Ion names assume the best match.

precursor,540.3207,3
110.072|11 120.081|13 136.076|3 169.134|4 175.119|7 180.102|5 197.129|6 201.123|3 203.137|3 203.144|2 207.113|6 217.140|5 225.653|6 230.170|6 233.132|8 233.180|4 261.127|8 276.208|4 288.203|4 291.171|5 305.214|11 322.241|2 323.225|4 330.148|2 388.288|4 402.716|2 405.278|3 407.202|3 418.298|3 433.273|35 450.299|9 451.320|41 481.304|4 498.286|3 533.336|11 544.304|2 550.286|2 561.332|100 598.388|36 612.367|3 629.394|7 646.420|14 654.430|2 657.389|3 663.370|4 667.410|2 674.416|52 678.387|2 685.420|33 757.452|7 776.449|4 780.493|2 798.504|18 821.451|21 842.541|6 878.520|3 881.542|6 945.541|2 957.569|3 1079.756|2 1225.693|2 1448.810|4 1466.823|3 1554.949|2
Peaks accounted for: 451.320 y1; 598.388 y2; 685.420 y3; 798.504 y4; 945.541 y5; 433.273 b1; 561.332 b2; 674.416 b3; 821.451 b4; 667.410 y3-18; 780.493 y4-18; 881.542 y5-64; 544.304 b2-17; 657.389 b3-17; 757.452 b4-64; 957.569 b6-64; 405.278 a1; 533.336 a2; 646.420 a3; 201.123 internal LS; 233.132 internal IM[+15.9949]-28; 261.127 internal IM[+15.9949]; 120.081 imm F; 305.214 cleaved tag
Interpretation: [+304.2071]-QQIM[+15.9949]LSFK[+304.2071] - 0.99
PTMs: a TMTpro tag on the N-terminus, oxidation on M4 and a TMTpro tag on K8 | Chemical formula: C61[13C]14H125N13[15N]4O19S | Theoretical neutral mass: 1617.9409 Da | Explained intensity: 73% | Cleavages seen: 7 of 7 | Protein match: Annexin (ANXA11, A0A9F5MTK6) | Protein positions: 265-272 | Organism: Python bivittatus

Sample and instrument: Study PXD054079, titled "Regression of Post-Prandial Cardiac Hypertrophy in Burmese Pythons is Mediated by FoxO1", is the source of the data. The sample analysed here came from Python bivittatus. Sample conditions: material: heart ventricle tissue; mixed: pooled feeding timepoints (TMT multiplex). Enzymatic digestion was performed using trypsin. Spectrometer: Q Exactive HF-X. Processing: isotope clusters collapsed and converted to charge 1; other peaks left as measured.